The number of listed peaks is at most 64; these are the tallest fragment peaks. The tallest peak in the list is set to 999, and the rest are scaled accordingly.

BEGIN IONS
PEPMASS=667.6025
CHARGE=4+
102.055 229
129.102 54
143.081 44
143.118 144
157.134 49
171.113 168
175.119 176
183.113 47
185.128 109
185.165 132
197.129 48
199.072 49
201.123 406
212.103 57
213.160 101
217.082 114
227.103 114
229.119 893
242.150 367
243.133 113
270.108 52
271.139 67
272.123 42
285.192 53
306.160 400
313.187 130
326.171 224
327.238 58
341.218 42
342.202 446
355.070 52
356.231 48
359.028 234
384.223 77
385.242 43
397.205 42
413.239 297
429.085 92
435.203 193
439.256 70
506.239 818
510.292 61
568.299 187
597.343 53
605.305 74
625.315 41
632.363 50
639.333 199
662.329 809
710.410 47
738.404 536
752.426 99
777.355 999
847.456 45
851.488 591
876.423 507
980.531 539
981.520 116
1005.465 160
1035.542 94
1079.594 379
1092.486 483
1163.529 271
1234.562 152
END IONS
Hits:
1) VEIAPEVIEVIAGIAASEVDGVAEMR | 99%
Formula: C116H195N29O40S; Theoretical neutral mass: 2666.3837 Da; Precursor error: -1.0 ppm; Intensity explained: 86%; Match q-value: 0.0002; From protein: Uncharacterized protein YqhY (yqhY, P54519); Species: Bacillus subtilis; Order not shown by the fragments: V1-E2, I11-I14, A16-S17
Marked peaks: 102.055 imm. E | 143.081 internal-AA | 143.118 internal-GI-CO | 157.134 internal-IA-CO | 171.113 internal-GI | 175.119 y1 | 185.128 internal-IA | 185.165 internal-VI-CO | 199.072 internal-SE-H2O | 201.123 a2 | 213.160 internal-VI | 217.082 internal-SE | 227.103 internal-PE | 229.119 b2 | 242.150 internal-IAG | 243.133 internal-EI | 272.123 internal-VDG | 306.160 y2 | 313.187 internal-AGIA | 326.171 internal-PEV | 341.218 internal-VIAG | 342.202 b3 | 385.242 a4 | 397.205 internal-APEV | 413.239 b4 | 435.203 y3 | 439.256 internal-PEVI | 506.239 y4 | 510.292 b5 | 568.299 internal-PEVIE | 605.305 y5 | 639.333 b6 | 662.329 y6 | 710.410 a7 | 738.404 b7 | 777.355 y7 | 851.488 b8 | 876.423 y8 | 980.531 b9 | 1005.465 y9 | 1079.594 b10 | 1163.529 y11 | 1234.562 y12

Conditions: Organism: Bacillus subtilis subsp. subtilis str. 168. Cells lysed with lysozyme and sonication, proteins precipitated with chloroform/methanol, reduced, alkylated with acrylamide and digested with LysC/trypsin, then cleaned on C18 StageTips; 90 min reversed-phase nanoLC on a Q Exactive HF with HCD. Conditions of this sample: strain: 168. Protease: trypsin.